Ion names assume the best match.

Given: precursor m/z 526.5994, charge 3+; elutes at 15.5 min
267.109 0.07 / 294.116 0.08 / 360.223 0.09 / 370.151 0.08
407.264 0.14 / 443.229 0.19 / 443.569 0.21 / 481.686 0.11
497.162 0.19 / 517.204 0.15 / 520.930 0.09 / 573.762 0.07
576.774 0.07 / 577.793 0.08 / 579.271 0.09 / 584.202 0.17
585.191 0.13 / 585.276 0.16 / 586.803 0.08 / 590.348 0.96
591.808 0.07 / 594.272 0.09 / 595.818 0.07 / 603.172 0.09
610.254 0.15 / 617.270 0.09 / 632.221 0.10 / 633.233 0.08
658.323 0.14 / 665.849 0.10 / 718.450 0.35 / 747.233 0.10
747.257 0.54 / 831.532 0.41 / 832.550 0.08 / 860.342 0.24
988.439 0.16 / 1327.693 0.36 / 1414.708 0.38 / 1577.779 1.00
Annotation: y6 590.35, y7 +K 718.45, y8 +I 831.53, y11^2 +EDD 595.82, y12 +H 1327.69, y13 +S 1414.71, b4 517.20, b5 +D 632.22, b6 +D 747.26, b7 +I 860.34, b8 +K 988.44, b10^2 +TG 573.76, b11^2 +S 617.27, y8-H2O^2 407.26, y11-H2O^2 586.80, b3-H2O 370.15, precursor-NH3^3 520.93, precursor 1577.78, HE internal 267.11, HEDD internal 497.16
Best match: YSHEDDIKTGSVVK (high)
Modifications: none
Calculated mass: 1576.7733 Da
Mass error: +1.9 ppm
Protein match: DUF4249 domain-containing protein (SAMN05444388_103134, A0A1M5KLZ8)
Position in protein: 203-216
Neutral mass: 1576.776 Da
Order not shown by the fragments: T9-G10, V12-K14

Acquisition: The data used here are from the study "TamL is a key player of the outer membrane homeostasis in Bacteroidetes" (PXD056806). The sample was obtained from Flavobacterium johnsoniae. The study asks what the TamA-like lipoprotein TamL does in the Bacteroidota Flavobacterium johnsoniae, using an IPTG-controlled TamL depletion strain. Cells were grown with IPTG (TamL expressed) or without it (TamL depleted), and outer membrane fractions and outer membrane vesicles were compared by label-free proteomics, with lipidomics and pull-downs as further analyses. Sample conditions: medium: CYE medium. enzyme=trypsin. Spectra were acquired on timsTOF Pro.